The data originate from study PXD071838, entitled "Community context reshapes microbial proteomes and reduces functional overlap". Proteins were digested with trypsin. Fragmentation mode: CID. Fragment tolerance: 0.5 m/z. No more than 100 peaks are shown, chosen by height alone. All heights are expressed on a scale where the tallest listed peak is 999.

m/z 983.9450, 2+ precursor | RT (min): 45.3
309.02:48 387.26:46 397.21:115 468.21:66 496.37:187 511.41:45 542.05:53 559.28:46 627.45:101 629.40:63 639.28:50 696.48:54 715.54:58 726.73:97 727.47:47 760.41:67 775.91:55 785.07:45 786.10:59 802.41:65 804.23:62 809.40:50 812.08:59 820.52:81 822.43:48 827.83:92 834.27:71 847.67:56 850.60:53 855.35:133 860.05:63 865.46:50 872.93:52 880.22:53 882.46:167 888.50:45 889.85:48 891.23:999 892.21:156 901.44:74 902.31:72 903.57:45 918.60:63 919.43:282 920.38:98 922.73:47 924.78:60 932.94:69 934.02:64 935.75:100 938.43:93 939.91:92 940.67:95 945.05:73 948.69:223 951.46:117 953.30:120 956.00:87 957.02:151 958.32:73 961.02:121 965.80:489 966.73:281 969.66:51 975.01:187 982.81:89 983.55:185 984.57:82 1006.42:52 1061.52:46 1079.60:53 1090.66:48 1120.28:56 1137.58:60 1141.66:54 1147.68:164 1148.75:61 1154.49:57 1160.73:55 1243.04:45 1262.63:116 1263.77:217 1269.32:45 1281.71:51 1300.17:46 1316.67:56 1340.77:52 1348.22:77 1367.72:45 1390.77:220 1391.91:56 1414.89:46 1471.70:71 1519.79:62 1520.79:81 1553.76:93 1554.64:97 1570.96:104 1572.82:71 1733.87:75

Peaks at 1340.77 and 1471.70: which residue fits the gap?
Spacing 130.93 -> methionine (M), residue mass 131.04.

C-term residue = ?
Lysine, symbol K.

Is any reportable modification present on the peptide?
No.

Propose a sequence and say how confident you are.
{"ADNFEKDGNYSVMVYSK": "very strong"}

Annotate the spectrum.
y3 at 397.21, y4 at 496.37, y5 at 627.45, y9 at 1090.66, y10 at 1147.68, y11 at 1262.63, y12 at 1390.77, y13 at 1519.79, y13(2+) at 760.41, y15(2+) at 891.23, y16(2+) at 948.69, b7 at 820.52, b10 at 1154.49, b12 at 1340.77, b13 at 1471.70, b15 at 1733.87, b5-H2O at 559.28, b7-H2O at 802.41, b10-NH3 at 1137.58, b14-NH3 at 1553.76, prec-H2O(2+) at 975.01, y10 13C at 1148.75, y12 13C at 1391.91, b14-NH3 13C at 1554.64

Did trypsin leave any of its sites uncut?
Yes, 1: after K6.